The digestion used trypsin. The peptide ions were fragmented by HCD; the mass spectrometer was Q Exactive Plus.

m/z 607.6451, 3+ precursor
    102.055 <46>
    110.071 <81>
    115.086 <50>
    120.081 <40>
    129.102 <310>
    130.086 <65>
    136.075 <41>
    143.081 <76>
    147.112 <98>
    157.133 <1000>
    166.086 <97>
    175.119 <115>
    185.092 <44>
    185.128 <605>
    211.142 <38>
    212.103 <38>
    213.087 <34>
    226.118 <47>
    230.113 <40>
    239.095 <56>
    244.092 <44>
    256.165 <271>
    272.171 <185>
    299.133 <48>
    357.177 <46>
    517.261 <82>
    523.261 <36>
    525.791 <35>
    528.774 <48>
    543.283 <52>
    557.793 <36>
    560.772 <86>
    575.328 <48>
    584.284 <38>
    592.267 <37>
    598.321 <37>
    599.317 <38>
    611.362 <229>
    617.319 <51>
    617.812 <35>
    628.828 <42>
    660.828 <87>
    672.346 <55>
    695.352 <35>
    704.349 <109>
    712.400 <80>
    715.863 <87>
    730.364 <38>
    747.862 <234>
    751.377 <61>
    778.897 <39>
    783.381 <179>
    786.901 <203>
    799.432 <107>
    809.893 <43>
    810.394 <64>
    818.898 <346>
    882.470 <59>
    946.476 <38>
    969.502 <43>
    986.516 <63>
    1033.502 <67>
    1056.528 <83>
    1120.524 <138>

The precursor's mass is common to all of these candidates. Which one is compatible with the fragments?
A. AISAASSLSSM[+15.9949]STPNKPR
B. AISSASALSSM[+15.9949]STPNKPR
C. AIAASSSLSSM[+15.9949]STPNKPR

Option C.

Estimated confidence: 99%
Interpreted peaks:
ion	m/z
internal-AA-CO	115.086
internal-AA	143.081
a2	157.133
y1	175.119
b2	185.128
internal-PN	212.103
internal-AAS	230.113
b3	256.165
y2	272.171
y9 2+	517.261
y10-CH4SO 2+	528.774
y10 2+	560.772
y5	611.362
y11 2+	617.319
y12-CH4SO 2+	628.828
y12 2+	660.828
y13-CH4SO 2+	672.346
y13-H2O 2+	695.352
y13 2+	704.349
y6	712.400
y14-CH4SO 2+	715.863
y14 2+	747.862
y15-CH4SO 2+	751.377
y15 2+	783.381
y16-CH4SO 2+	786.901
y7	799.432
y16-H2O 2+	809.893
y16-NH3 2+	810.394
y16 2+	818.898
y8	946.476
y9-CH4SO	969.502
y9	1033.502
y10	1120.524